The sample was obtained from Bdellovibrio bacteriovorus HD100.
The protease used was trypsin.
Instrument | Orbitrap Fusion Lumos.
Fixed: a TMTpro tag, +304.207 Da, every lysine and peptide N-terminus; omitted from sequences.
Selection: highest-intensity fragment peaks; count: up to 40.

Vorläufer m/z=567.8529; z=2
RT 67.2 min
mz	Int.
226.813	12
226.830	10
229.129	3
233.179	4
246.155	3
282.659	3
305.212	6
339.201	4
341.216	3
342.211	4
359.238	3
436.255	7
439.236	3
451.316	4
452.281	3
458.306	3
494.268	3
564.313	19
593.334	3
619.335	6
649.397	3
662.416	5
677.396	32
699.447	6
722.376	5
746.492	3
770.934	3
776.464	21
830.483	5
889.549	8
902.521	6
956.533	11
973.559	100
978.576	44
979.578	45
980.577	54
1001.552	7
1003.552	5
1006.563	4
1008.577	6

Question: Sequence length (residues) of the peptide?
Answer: Number of residues: 7.

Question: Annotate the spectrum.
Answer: y2 at 246.155 | y3 at 359.238 | y4 at 458.306 | y6 at 699.447 | b1 at 436.255 | b2 at 564.313 | b3 at 677.396 | b4 at 776.464 | b5 at 889.549 | y2-NH3 at 229.129 | y3-NH3 at 342.211 | a3 at 649.397 | internal-QLV at 341.216 | intact tag at 305.212

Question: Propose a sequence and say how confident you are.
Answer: MQLVLAR - 99%

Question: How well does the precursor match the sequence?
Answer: Calc. m/z 567.8530, error -0.3 ppm.

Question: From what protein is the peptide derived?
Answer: Glutathionylspermidine synthase pre-ATP-grasp-like domain-containing protein (Bd3526, Q6MHL5), residues 360 to 366.

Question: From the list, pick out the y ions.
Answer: y2, y3, y4 and y6.

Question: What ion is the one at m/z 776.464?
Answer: The ion observed at m/z 776.464 is b4. It represents the first 4 residues (MQLV), charge 1+.